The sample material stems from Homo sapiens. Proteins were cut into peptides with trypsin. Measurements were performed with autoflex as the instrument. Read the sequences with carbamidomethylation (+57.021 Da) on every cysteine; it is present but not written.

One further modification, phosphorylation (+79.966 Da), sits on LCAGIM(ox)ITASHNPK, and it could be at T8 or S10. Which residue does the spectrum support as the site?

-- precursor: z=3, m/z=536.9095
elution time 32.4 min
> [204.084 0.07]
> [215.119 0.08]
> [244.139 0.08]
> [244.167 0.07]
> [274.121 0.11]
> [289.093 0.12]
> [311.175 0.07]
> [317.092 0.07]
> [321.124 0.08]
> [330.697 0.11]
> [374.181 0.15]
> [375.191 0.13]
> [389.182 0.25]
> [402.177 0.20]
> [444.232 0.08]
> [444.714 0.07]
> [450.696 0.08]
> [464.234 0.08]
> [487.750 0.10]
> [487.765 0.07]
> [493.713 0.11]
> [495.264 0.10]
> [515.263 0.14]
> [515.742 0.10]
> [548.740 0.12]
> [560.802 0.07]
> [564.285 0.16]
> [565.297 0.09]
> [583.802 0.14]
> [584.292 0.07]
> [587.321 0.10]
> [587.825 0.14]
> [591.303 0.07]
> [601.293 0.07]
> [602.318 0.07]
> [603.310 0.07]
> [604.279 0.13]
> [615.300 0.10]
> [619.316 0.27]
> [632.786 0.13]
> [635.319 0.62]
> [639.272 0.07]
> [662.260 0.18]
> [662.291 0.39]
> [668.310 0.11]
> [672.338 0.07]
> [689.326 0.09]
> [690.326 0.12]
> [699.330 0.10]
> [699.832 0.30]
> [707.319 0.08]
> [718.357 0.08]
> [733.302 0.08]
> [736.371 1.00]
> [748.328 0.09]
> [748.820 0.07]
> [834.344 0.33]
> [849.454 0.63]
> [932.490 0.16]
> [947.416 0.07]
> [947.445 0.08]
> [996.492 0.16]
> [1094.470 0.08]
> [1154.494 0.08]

With the modification at S10, the peptide reads LCAGIM(ox)ITAS(ph)HNPK. Evidence: y5 at 662.260 and y6 at 733.302. Fits S10. Does not fit T8.

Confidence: almost certain
Fragment annotation:
y2	244.167
y4	495.264
y5	662.260
y6	733.302
y7	834.344
y8	947.445
y9	1094.470
y10^2+	604.279
y11^2+	632.786
y12^2+	668.310
y13^2+	748.328
b2	274.121
b4	402.177
b5	515.263
b6	662.291
y5-H3PO4	564.285
y6-H3PO4	635.319
y7-H3PO4	736.371
y8-H3PO4	849.454
y9-H3PO4	996.492
y11-H3PO4^2+	583.802
y12-H3PO4^2+	619.316
y13-H3PO4^2+	699.330
a4	374.181
internal CAG	289.093
internal AGIM(ox)	389.182